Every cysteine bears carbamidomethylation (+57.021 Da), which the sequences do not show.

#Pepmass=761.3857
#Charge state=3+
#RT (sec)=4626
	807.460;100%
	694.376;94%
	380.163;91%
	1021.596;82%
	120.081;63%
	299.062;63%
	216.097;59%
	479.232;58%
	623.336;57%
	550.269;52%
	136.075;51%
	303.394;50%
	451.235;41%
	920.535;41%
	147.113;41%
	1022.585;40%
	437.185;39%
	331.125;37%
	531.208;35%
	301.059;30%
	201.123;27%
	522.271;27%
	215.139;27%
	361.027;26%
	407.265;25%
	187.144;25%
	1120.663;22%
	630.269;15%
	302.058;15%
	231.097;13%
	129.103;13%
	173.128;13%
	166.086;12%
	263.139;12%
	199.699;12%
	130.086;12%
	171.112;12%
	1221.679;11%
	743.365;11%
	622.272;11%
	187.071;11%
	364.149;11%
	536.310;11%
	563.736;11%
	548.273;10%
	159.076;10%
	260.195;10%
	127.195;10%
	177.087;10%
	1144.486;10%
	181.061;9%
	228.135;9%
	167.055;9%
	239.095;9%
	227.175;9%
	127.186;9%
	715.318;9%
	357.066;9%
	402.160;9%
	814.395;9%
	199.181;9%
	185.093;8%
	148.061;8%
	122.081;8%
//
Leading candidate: SQDAEVGDGTTTVTLLASEFLK
Match probability: 0.99
Other candidates: n/a
PTMs: none
Molecular formula: C98H160N24O38
Bonds covered: 15 of 21
From protein: T-complex protein 1 subunit eta (CCT7, A0A2B4S9N7)
Residues: 85-106
Fragment ions:
  120.081 Imm-F
  129.103 y1-H2O+
  130.086 y1-NH3+
  147.113 y1+
  159.076 GT internal
  173.128 TV-CO internal
  187.071 DA internal
  187.144 TL-CO internal
  199.181 LL-CO internal
  201.123 TV internal
  215.139 TL internal
  216.097 b2+
  227.175 LL internal
  260.195 y2+
  331.125 b3+
  364.149 SEF internal
  402.160 b4+
  407.265 y3+
  531.208 b5+
  536.310 y4+
  623.336 y5+
  630.269 b6+
  694.376 y6+
  807.460 y7+
  920.535 y8+
  1021.596 y9+
  1120.663 y10+
  1144.486 b12-H2O+

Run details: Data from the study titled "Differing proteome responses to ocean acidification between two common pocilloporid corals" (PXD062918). Sample: Stylophora pistillata. Conditions of this sample: material: whole body tissue; treatment: seawater pCO2 ~480 ppm (control); time: 62 days; medium: seawater at 28 C; method: Q Exactive HF, label-free. Enzyme used for proteolysis: trypsin. Fragmentation: HCD.